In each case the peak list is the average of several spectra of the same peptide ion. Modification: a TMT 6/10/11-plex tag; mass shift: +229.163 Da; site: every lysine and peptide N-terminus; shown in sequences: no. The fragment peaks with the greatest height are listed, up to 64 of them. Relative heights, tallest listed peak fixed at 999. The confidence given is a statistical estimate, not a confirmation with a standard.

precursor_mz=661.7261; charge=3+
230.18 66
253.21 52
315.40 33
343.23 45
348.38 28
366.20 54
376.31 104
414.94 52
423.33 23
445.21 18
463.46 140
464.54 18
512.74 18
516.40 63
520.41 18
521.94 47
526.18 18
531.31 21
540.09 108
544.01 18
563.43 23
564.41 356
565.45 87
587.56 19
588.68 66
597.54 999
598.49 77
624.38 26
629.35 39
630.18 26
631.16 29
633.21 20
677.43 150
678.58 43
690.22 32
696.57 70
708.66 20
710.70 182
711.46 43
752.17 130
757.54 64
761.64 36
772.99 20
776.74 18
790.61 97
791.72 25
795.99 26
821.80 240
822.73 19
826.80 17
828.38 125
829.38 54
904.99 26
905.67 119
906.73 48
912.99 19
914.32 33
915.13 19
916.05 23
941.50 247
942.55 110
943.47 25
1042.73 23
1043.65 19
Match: QSALQALHDLITSK (99%)
Modified residues: only the fixed ones
Elemental formula: C82[13C]8H153N21[15N]2O26
Matched intensity: 67%
Backbone bonds with an ion: 10 of 13
Protein: Eukaryotic translation initiation factor 3 subunit A (TIF3A1, Q9XHR2)
Protein positions: 24-37
Taxon: Zea mays
Identified fragments:
376.31,y1
463.46,y2
564.41,y3
677.43,y4
790.61,y5
905.67,y6
1042.73,y7
521.94,y7++
516.40,b3
629.35,b4
757.54,b5
941.50,b7
540.09,b8++
597.54,b9++
710.70,b11++
752.17,b12-H2O++
464.54,y2 isotope
565.45,y3 isotope
678.58,y4 isotope
791.72,y5 isotope
906.73,y6 isotope
942.55,b7 isotope
1043.65,y7 isotope

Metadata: Source organism: Zea mays. How were the ions fragmented? By CID. Expect fragment mass errors of up to 0.5 m/z.